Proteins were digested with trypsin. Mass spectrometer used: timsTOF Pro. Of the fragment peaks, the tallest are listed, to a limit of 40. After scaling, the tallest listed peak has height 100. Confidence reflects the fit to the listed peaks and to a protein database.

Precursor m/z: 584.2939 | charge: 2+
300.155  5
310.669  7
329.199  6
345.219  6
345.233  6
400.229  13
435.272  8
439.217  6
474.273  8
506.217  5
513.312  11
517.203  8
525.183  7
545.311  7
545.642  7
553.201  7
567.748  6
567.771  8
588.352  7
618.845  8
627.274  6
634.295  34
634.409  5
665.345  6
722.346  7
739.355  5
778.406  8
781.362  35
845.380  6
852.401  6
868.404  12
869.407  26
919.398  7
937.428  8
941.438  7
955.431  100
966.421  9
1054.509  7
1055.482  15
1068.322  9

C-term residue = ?
Arginine [R].

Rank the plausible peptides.
LVSSFC[Carbamidomethyl]EVAR (confidence 0.99)

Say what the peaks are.
345.219 -> y3+ +VAR, 474.273 -> y4+ +E, 634.295 -> y5+ +C[Carbamidomethyl], 781.362 -> y6+ +F, 868.404 -> y7+ +S, 955.431 -> y8+ +S, 1054.509 -> y9+ +V, 937.428 -> y8-H2O+, 300.155 -> internal EVA